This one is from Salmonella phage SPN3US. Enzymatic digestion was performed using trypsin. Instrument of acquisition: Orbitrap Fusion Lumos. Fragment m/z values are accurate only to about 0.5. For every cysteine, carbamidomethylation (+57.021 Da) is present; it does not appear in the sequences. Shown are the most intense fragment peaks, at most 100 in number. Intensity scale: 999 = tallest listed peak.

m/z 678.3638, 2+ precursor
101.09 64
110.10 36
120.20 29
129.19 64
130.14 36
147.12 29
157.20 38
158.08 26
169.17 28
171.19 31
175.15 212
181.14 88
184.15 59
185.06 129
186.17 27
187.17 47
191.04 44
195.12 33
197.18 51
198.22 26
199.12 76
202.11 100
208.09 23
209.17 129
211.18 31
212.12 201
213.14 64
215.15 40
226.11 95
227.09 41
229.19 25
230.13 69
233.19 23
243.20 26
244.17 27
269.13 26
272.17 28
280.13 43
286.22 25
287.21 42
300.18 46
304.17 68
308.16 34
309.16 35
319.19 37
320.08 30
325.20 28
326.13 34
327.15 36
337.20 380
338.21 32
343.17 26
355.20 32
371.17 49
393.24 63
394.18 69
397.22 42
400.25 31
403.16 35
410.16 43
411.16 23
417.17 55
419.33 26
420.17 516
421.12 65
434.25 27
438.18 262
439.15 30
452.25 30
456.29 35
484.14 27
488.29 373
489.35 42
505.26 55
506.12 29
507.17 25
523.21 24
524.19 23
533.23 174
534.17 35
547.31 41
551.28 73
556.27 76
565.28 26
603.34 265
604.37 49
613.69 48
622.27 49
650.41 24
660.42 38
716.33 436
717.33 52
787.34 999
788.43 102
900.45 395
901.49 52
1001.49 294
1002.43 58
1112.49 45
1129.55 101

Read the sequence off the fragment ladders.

The precursor has m/z 678.3638 and charge 2+, which gives a neutral mass of 1354.713 Da.

Starting from water plus a proton (19.018), the y series reads from the C-terminus:
y1 175.15: +156.13 = R
y2 304.17: +129.02 = E
y3 417.17: +113.00 = L/I
y4 488.29: +71.12 = A
y5 603.34: +115.05 = D
y6 716.33: +112.99 = L/I
y7 787.34: +71.01 = A
y8 900.45: +113.11 = L/I
y9 1001.49: +101.04 = T
y10 1129.55: +128.06 = K/Q
MH+ minus the last y ion: 226.17 = a gap that could be E + P, or L/I + L/I

b ladder as read from the N-terminus, with a proton (1.007) as the base:
b2 227.09: +226.08 = a gap that could be E + P, or L/I + L/I
b3 355.20: +128.11 = K/Q
b4 456.29: +101.09 = T

Reading, N- to C-terminus: <gap 226.08>(K/Q)TLALDALER (unresolved stretches are given as masses). Leu and Ile weigh the same, so both are written L.

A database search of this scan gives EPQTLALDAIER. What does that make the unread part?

226.08: EP, 226.095 by calculation
Whole peptide: calculated 1354.709 Da, measured 1354.713.

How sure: 0.99
Matched peaks:
175.15: y1
199.12: a2
209.17: b2-H2O
227.09: b2
304.17: y2
327.15: a3
337.20: b3-H2O
355.20: b3
417.17: y3
438.18: b4-H2O
456.29: b4
488.29: y4
489.35: y4 13C
551.28: b5-H2O
603.34: y5
604.37: y5 13C
622.27: b6-H2O
716.33: y6
717.33: y6 13C
787.34: y7
788.43: y7 13C
900.45: y8
901.49: y8 13C
1001.49: y9
1002.43: y9 13C
1112.49: y10-NH3
1129.55: y10